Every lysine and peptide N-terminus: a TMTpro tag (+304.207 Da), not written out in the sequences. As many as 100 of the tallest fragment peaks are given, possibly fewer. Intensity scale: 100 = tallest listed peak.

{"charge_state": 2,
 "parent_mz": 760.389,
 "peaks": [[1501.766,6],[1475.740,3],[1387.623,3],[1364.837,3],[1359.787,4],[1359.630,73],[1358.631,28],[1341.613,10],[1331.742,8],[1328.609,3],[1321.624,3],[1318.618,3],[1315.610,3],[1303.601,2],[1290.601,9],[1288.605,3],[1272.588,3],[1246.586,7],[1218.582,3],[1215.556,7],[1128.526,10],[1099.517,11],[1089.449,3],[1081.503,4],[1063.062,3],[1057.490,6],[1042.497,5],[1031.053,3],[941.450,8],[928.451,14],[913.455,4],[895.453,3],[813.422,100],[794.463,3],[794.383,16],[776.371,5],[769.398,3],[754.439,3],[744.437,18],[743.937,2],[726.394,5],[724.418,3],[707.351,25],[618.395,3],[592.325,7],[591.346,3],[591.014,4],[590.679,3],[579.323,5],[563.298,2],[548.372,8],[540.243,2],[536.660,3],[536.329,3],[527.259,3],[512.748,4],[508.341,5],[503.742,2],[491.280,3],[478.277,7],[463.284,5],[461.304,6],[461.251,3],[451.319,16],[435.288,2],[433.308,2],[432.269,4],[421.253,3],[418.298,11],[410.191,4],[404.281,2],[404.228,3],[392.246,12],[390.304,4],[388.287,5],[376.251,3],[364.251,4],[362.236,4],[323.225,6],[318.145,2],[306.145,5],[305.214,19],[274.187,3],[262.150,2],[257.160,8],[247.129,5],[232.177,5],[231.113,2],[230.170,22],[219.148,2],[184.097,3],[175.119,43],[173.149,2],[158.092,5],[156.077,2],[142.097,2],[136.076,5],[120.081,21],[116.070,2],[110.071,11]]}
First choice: SAEDSFTGFVR - firm
Modified residues: only the fixed ones; Calculated monoisotopic mass: 1518.7639 Da; Source protein: LLGL scribble cell polarity complex component 2 (Llgl2, Q3TJ91); Protein positions: 706-716
Assigned peaks: imm F 120.081, y1-NH3 158.092, y1 175.119, y2-NH3 257.160, y2 274.187, intact tag 305.214, internal-FTG 306.145, a1 364.251, b1 392.246, y3-NH3 404.228, y3 421.253, a2 435.288, y4-NH3 461.251, b2 463.284, y4 478.277, y5 579.323, b3 592.325, b4 707.351, y6 726.394, b5-H2O 776.371, b5 794.383, y7 813.422, a6 913.455, y8 928.451, b6 941.450, b7 1042.497, y9 1057.490, b8-H2O 1081.503, b8 1099.517, y10 1128.526, b9 1246.586

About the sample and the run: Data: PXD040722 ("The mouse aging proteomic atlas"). This sample is of Mus musculus origin. Sample details: strain: C57BL/6J; genotype: wild type; mixed in run: ages 6, 15, 24 and 30 months. The peptides result from digestion with trypsin. Instrument for these spectra: Orbitrap Fusion Lumos.